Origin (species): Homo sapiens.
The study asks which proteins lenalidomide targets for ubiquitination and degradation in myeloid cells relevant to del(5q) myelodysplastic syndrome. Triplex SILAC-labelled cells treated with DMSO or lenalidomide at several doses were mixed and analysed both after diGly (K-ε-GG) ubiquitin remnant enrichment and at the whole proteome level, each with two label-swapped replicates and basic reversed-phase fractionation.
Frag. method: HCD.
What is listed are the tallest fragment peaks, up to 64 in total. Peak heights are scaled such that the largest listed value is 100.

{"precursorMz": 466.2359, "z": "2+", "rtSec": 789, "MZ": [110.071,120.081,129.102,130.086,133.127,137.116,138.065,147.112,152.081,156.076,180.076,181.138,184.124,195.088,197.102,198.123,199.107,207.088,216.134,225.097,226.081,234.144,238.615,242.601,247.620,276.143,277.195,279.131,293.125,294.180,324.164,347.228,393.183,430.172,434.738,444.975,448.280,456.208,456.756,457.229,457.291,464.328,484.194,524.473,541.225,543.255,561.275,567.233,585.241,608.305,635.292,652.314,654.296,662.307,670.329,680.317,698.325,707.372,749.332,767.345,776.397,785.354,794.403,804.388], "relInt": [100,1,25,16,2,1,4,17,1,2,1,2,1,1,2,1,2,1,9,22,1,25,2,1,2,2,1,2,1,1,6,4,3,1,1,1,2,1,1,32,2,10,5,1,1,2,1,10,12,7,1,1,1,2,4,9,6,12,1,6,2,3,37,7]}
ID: HSVC[Carbamidomethyl]TLSK, 0.99
Calculated mass: 930.4593 Da
Mass error: -2.2 ppm
Backbone bonds with an ion: 7 of 7
Taxon: Homo sapiens
Precursor neutral mass: 930.457 Da
Assigned peaks: 110.071 = immonium H, 794.403 = y7, 457.229 = precursor-H2O 2+, 234.144 = y2, 129.102 = y1-H2O, 225.097 = b2, 147.112 = y1, 130.086 = y1-NH3, 707.372 = y6, 585.241 = b5, 567.233 = b5-H2O, 680.317 = b6-H2O, 216.134 = y2-H2O, 608.305 = y5, 324.164 = b3, 698.325 = b6, 767.345 = b7-H2O, 484.194 = b4, 670.329 = a6, 347.228 = y3, 785.354 = b7, 393.183 = b7 2+, 197.102 = a2, 776.397 = y7-H2O, 207.088 = b2-H2O, 293.125 = b5 2+, 242.601 = b4 2+